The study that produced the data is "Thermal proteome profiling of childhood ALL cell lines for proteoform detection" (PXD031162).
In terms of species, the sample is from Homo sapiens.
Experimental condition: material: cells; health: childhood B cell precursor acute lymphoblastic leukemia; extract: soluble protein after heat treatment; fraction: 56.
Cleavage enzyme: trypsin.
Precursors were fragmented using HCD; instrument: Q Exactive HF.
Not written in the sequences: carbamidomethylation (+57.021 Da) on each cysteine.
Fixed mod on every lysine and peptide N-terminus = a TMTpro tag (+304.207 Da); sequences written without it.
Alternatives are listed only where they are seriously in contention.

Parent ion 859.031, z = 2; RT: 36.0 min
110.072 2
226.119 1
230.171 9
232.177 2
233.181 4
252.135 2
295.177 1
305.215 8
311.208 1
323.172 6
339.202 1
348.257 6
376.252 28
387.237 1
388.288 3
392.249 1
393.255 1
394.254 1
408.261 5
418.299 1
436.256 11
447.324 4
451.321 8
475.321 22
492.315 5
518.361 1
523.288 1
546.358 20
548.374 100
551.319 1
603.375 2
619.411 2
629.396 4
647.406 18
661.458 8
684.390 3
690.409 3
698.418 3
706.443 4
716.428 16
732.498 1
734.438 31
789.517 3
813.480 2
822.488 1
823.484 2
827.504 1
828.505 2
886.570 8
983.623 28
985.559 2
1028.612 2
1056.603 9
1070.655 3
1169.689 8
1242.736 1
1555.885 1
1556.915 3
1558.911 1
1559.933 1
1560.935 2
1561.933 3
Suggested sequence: AVATSPPGAIPK (near certain)
Modifications: only the fixed ones; Matched intensity: 85%; Bond coverage: 11 of 11; Taxon: Homo sapiens; Specificity: one end was not made by the enzyme; Order taken from the database: none
Fragment annotation:
226.119: internal PGA
252.135: internal PPG
305.215: tag ion
323.172: internal PPGA
339.202: internal PGAI
348.257: a_1+
376.252: b_1+
436.256: internal PPGAI
447.324: a_2+
451.321: y_1+
475.321: b_2+
492.315: y_7++
518.361: a_3+
546.358: b_3+
548.374: y_2+
619.411: a_4+
629.396: b_4-H2O+
647.406: b_4+
661.458: y_3+
706.443: a_5+
716.428: b_5-H2O+
732.498: y_4+
734.438: b_5+
789.517: y_5+
813.480: b_6-H2O+
886.570: y_6+
983.623: y_7+
985.559: b_8+
1028.612: a_9+
1056.603: b_9+
1070.655: y_8+
1169.689: b_10+
1242.736: y_10+